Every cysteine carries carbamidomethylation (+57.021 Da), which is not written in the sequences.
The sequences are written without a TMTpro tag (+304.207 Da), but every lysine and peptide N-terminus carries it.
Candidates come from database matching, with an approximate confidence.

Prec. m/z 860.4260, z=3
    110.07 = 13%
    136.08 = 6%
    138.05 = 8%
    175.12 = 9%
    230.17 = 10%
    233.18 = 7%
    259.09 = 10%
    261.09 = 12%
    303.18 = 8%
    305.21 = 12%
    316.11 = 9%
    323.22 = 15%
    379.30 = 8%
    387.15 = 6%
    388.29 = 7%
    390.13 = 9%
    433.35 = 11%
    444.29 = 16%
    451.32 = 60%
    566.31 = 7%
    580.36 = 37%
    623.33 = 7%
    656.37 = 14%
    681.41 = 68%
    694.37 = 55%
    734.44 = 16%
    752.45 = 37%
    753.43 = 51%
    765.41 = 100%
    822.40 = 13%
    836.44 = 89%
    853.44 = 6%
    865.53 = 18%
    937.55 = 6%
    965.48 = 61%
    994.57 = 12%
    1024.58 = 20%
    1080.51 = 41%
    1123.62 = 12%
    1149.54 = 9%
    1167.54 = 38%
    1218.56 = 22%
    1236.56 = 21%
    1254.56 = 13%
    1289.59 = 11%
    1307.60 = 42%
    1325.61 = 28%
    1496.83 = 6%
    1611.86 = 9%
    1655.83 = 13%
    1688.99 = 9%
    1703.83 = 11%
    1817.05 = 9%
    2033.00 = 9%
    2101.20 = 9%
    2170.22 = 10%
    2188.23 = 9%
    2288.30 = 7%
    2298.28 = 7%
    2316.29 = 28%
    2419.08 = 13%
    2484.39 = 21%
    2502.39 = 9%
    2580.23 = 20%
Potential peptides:
  SSSGAAAEDSSAMEELATEK	99%
Mods: only the fixed ones
Error: -0.1 ppm
Intensity explained: 63%
Source protein: Sodium/hydrogen exchanger (Slc9a7, A0ABK0LXD6)
Protein's organism: Rattus norvegicus
Measured neutral mass: 2578.256 Da
Peak annotations:
451.32,y(1)
580.36,y(2)
681.41,y(3)
752.45,y(4)
865.53,y(5)
994.57,y(6)
1123.62,y(7)
566.31,b(3)
623.33,b(4)
694.37,b(5)
765.41,b(6)
836.44,b(7)
965.48,b(8)
1080.51,b(9)
1167.54,b(10)
1325.61,b(12)
734.44,y(4)-H2O
1149.54,b(10)-H2O
1236.56,b(11)-H2O
1307.60,b(12)-H2O
259.09,internal EE
261.09,internal ME
316.11,internal AED
387.15,internal AAED
390.13,internal MEE
305.21,whole tag

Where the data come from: The sample originates from Rattus norvegicus. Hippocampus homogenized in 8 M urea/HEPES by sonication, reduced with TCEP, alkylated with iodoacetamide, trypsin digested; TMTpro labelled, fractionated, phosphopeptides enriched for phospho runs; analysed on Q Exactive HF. Protein digestion was performed with trypsin. Which instrument? Q Exactive HF.